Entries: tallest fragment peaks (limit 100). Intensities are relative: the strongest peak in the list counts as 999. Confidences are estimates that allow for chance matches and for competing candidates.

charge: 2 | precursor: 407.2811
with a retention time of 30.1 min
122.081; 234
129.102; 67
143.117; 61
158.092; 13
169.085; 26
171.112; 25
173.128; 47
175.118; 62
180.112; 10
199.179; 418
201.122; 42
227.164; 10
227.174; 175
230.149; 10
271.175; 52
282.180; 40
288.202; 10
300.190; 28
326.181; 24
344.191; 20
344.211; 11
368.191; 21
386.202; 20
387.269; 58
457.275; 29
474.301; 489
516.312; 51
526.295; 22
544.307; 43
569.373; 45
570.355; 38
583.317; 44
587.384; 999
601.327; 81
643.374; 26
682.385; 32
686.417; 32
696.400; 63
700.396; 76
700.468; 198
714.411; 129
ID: LLISVLR
Confidence in the match: 99%
PTMs: none
Elemental formula: C38H72N10O9
Monoisotopic mass: 812.5484 Da
Matched intensity: 71%
Backbone bonds with an ion: 6 of 6
From protein: Protein kinase domain-containing protein (SS50377_18364, V6LC62)
Organism: Spironucleus salmonicida
Order not shown by the fragments: none
Fragment assignments: y1 175.118, y2 288.202, y3 387.269, y4 474.301, y5 587.384, y6 700.468, b2 227.174, y1-NH3 158.092, y2-NH3 271.175, y4-NH3 457.275, y5-H2O 569.373, y5-NH3 570.355, a2 199.179, IS-CO internal 173.128, IS internal 201.122, ISV-H2O internal 282.180, ISV internal 300.190

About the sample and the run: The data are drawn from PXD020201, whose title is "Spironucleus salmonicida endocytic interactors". Sample origin: Spironucleus salmonicida. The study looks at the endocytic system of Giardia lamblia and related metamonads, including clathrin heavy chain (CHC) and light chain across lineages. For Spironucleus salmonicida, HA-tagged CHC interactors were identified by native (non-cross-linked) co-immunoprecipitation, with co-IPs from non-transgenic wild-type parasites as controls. The sample: extract: native anti-HA co-immunoprecipitation eluate. Digestion protease: trypsin. Instrument of acquisition: Orbitrap Fusion Lumos.